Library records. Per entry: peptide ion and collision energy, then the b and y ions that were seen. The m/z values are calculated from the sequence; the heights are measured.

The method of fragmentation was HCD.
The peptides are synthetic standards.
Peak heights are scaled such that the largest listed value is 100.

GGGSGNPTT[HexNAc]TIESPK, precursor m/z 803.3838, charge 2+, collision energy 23
{244.166, 24} (y2) / {259.104, 15} (b4) / {316.125, 16} (b5) / {331.198, 36} (y3) / {430.168, 63} (b6) / {460.240, 16} (y4) / {527.221, 3} (b7) / {573.324, 11} (y5)
{588.803, 3} (y9²⁺) / {628.269, 7} (b8) / {645.825, 3} (y10²⁺) / {674.372, 16} (y6) / {978.499, 3} (y7) / {1079.547, 7} (y8) / {1176.599, 100} (y9) / {1290.642, 8} (y10)
{1347.664, 3} (y11)

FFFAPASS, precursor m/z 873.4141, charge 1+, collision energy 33
{193.082, 11} (y2) / {264.119, 5} (y3) / {295.144, 100} (b2) / {361.172, 98} (y4) / {432.209, 15} (y5) / {442.213, 41} (b3) / {513.250, 6} (b4) / {610.302, 2} (b5)

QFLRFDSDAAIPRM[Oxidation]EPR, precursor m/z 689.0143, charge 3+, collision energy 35
{175.119, 15} (y1) / {272.172, 100} (y2) / {276.134, 3} (b2) / {389.218, 1} (b3) / {401.214, 3} (y3) / {505.241, 3} (b8²⁺) / {528.785, 9} (y9²⁺) / {540.759, 3} (b9²⁺)
{545.319, 2} (b4) / {576.278, 2} (b10²⁺) / {629.814, 2} (y11²⁺) / {687.328, 1} (y12²⁺) / {759.397, 4} (b13²⁺) / {760.862, 2} (y13²⁺) / {801.404, 2} (y6) / {807.415, 8} (b6)
{895.454, 1} (y15²⁺) / {897.436, 4} (b15²⁺) / {1009.474, 16} (b8) / {1080.511, 3} (b9) / {1151.548, 7} (b10) / {1264.632, 2} (b11)

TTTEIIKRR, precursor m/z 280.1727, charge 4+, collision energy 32
{175.119, 100} (y1) / {203.103, 39} (b2) / {230.161, 21} (y3²⁺) / {286.703, 62} (y4²⁺) / {331.220, 5} (y2) / {343.245, 62} (y5²⁺) / {407.767, 45} (y6²⁺) / {458.290, 25} (y7²⁺)
{459.315, 19} (y3) / {572.399, 14} (y4)

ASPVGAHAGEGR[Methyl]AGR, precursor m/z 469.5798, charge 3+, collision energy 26
{159.076, 10} (b2) / {265.662, 10} (y5²⁺) / {394.212, 7} (y8²⁺) / {462.742, 17} (y9²⁺) / {498.260, 10} (y10²⁺) / {526.771, 100} (y11²⁺) / {576.305, 30} (y12²⁺) / {624.831, 87} (y13²⁺)
{668.347, 3} (y14²⁺)

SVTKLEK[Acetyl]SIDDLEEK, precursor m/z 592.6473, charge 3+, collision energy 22
{187.108, 14} (b2) / {276.155, 1} (y2) / {414.745, 4} (b7²⁺) / {431.214, 3} (y7²⁺) / {458.261, 5} (b8²⁺) / {474.730, 1} (y8²⁺) / {514.803, 1} (b9²⁺) / {518.282, 2} (y4)
{559.782, 4} (y9²⁺) / {572.316, 1} (b10²⁺) / {633.309, 4} (y5) / {658.377, 2} (b6) / {744.893, 3} (y12²⁺) / {748.336, 27} (y6) / {795.417, 100} (y13²⁺) / {828.483, 3} (b7)
{844.951, 2} (y14²⁺) / {861.420, 7} (y7) / {915.515, 6} (b8) / {948.452, 9} (y8)

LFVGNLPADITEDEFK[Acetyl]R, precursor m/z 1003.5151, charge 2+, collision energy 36
{175.119, 19} (y1) / {261.160, 38} (b2) / {345.224, 5} (y2) / {360.228, 1} (b3) / {417.250, 3} (b4) / {492.293, 15} (y3) / {531.293, 8} (b5) / {621.336, 41} (y4)
{644.377, 6} (b6) / {681.830, 2} (y11²⁺) / {736.362, 16} (y5) / {865.405, 7} (y6) / {966.453, 21} (y7) / {1079.537, 31} (y8) / {1194.564, 13} (y9) / {1265.601, 10} (y10)
{1362.654, 100} (y11) / {1475.738, 6} (y12) / {1589.781, 1} (y13) / {1646.802, 5} (y14) / {1745.870, 1} (y15)

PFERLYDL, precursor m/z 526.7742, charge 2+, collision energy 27
{132.102, 16} (y1) / {245.128, 14} (b2) / {247.129, 18} (y2) / {265.640, 2} (b4²⁺) / {322.182, 4} (b5²⁺) / {374.171, 3} (b3) / {403.713, 14} (b6²⁺) / {410.192, 2} (y3)
{461.227, 69} (b7²⁺) / {530.272, 7} (b4) / {643.356, 12} (b5) / {679.377, 8} (y5) / {806.420, 25} (b6) / {808.420, 61} (y6) / {921.446, 36} (b7) / {955.488, 100} (y7)